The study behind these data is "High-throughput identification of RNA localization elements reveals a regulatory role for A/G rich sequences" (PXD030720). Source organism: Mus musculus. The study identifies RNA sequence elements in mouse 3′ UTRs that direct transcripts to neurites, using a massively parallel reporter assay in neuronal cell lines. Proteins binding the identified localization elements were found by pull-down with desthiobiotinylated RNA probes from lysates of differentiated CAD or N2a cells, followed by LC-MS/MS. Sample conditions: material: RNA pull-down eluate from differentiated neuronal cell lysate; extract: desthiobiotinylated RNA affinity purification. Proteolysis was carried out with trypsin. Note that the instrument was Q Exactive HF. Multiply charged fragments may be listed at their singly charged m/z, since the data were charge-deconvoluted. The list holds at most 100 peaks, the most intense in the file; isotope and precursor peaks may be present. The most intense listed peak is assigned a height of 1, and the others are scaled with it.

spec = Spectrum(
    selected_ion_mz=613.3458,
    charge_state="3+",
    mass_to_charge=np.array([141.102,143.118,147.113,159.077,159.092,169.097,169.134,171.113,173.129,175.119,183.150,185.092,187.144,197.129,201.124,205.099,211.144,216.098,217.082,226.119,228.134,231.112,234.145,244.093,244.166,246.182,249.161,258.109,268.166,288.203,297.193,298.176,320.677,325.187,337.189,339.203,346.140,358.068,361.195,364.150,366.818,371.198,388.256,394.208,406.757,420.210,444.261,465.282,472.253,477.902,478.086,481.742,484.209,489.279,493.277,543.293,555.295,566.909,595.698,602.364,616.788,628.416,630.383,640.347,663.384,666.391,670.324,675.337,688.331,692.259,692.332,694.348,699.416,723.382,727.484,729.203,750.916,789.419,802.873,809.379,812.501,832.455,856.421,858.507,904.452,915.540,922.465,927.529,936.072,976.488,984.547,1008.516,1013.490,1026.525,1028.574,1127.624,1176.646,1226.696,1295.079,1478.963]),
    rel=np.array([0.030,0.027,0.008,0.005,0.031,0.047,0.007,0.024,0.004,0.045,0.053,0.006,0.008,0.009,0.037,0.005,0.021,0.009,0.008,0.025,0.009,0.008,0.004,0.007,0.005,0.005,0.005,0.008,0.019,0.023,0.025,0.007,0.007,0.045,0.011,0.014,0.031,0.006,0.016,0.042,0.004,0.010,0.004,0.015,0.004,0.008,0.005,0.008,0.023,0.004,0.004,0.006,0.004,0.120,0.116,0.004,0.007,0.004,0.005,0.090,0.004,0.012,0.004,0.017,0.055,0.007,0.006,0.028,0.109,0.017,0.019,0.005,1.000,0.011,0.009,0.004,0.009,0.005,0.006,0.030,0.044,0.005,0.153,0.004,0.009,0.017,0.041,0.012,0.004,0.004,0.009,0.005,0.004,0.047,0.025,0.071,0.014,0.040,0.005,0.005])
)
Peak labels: 175.119 -> y1, 288.203 -> y2, 489.279 -> y4, 602.364 -> y5, 699.416 -> y6, 812.501 -> y7, 406.757 -> y7^2, 927.529 -> y8, 1028.574 -> y9, 171.113 -> b2, 268.166 -> b3, 339.203 -> b4, 663.384 -> b8, 1026.525 -> b11, 472.253 -> y4-17, 1008.516 -> b11-18, 143.118 -> a2, 141.102 -> internal-AP-28, 169.097 -> internal-AP, 173.129 -> internal-IS-28, 183.150 -> internal-IP-28, 201.124 -> internal-IS, 211.144 -> internal-IP, 217.082 -> internal-TD, 226.119 -> internal-PAG, 228.134 -> internal-NI, 298.176 -> internal-PIS, 325.187 -> internal-PAGV, 337.189 -> internal-APAP, 346.140 -> internal-FTD-18, 364.150 -> internal-FTD, 394.208 -> internal-PAPAG, 493.277 -> internal-PAPAGV
Proposed peptide: VAPAPAGVFTDIPISNIR, 99%
Modified residues: none; Backbone bonds with an ion: 12 of 17; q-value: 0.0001; Protein: Dihydrolipoyllysine-residue acetyltransferase component of pyruvate dehydrogenase complex, mitochondrial (Dlat, Q8BMF4); Position in protein: 407-424; Taxon: Mus musculus